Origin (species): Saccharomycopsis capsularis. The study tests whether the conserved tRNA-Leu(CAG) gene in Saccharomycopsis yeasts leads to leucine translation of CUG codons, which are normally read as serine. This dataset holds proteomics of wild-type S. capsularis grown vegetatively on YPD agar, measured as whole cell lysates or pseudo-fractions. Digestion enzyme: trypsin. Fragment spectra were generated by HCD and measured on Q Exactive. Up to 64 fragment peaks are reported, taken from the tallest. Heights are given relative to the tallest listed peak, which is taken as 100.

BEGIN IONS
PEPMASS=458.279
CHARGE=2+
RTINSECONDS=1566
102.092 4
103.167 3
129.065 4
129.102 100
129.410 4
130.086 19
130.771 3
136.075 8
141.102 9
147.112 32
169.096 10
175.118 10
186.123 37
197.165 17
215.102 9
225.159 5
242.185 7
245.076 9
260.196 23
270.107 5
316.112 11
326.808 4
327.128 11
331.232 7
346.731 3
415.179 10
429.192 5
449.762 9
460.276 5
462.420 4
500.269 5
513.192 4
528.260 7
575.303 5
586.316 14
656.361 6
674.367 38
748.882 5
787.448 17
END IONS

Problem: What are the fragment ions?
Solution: 129.102 = y1-H2O; 674.367 = y6; 147.112 = y1; 260.196 = y2; 130.086 = y1-NH3; 787.448 = y7; 316.112 = internal-DEA; 415.179 = internal-VDEA; 449.762 = precursor-NH3²⁺; 242.185 = b2; 331.232 = y3; 656.361 = b6; 575.303 = y5; 225.159 = b2-NH3; 460.276 = y4

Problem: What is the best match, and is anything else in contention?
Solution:
1) KIVDEALK, very high